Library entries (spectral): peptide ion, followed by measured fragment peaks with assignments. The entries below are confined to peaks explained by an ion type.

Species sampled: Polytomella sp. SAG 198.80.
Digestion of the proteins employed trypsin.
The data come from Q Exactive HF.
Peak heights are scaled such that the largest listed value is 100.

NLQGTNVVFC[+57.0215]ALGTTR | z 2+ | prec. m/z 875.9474
120.08 1 = immonium F
175.12 2 = y1+
200.14 4 = a2+
228.13 2 = b2+
242.15 1 = LQ internal
273.12 1 = GTN internal
356.19 2 = b3+
372.19 1 = GTNV internal
434.24 4 = y4+
547.32 3 = y5+
611.28 3 = b6-NH3+
618.35 4 = y6+
753.88 3 = y14-NH3++
778.39 17 = y7+
925.45 59 = y8+
1024.52 83 = y9+
1123.59 26 = y10+
1237.63 30 = y11+
1338.67 17 = y12+
1395.70 100 = y13+
Probability: 99%